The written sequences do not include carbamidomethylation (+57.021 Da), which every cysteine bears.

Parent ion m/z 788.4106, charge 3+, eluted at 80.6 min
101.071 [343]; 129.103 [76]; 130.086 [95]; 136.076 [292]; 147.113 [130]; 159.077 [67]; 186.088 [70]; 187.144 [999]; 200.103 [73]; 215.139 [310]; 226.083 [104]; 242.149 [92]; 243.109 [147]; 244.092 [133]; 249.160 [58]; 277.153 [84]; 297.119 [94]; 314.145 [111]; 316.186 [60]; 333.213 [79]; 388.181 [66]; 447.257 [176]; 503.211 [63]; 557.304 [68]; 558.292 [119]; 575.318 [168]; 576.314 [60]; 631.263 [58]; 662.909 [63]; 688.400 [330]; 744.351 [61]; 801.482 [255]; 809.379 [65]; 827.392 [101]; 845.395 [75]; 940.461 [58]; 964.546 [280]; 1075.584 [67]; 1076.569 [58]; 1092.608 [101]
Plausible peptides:
1. TITGTQDQIQNAQYLLQNSVK	99%
Modified residues: none | Molecular formula: C101H167N29O36 | Precursor error: -1.2 ppm | Organism: Homo sapiens | Precursor neutral mass: 2362.210 Da | Stretches of unproven order: T1-I2, G4-Q8, I9-A12, S19-V20
Labelled peaks: 187.14 (a2), 101.07 (imm. Q), 688.40 (y6), 215.14 (b2), 136.08 (imm. Y), 964.55 (y8), 801.48 (y7), 447.26 (y4), 575.32 (y5), 243.11 (int(QN)), 244.09 (int(QD)), 147.11 (y1), 558.29 (y5-NH3), 314.15 (int(QNA)), 827.39 (b8-H2O), 1092.61 (y9), 130.09 (y1-NH3), 242.15 (int(QI)), 277.15 (int(YL)), 333.21 (y3), 129.10 (y1-H2O), 845.40 (b8), 200.10 (int(AQ)), 186.09 (int(NA)), 557.30 (y5-H2O), 1075.58 (y9-NH3), 159.08 (int(TG)), 388.18 (int(TGTQ)), 316.19 (b3), 249.16 (int(YL-CO))

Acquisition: The sample was obtained from Homo sapiens. HEPES/NP-40 lysis, reduction, alkylation, in-solution trypsin digestion, C18 desalting, SCX fractionation, Fe-IMAC phosphopeptide enrichment; EASY-nLC C18 nano-LC on a Q Exactive, positive-mode DDA top-10 HCD, 110 min gradient. The sample: material: primary macrophages; treatment: influenza A virus infection (H3N2 Udorn); time: 6 h; extract: phosphopeptide enrichment (iron affinity); method: Q Exactive positive DDA top10 HCD, 110 min gradient. Peptide fragmentation: HCD.